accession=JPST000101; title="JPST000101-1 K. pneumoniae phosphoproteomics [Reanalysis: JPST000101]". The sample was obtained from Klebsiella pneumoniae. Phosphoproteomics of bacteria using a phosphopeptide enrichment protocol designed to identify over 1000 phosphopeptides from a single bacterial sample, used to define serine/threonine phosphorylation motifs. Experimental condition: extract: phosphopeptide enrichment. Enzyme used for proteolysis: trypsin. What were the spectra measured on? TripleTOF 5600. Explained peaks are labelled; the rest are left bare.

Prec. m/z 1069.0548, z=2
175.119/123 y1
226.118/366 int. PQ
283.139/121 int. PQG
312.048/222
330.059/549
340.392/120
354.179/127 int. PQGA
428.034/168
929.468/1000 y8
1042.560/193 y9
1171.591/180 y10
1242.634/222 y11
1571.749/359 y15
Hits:
1) VLPQGAGSGQAELPEEAVQTR | 90%
Mods: none
Molecular formula: C90H149N27O33
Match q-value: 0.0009
Measured neutral mass: 2136.095 Da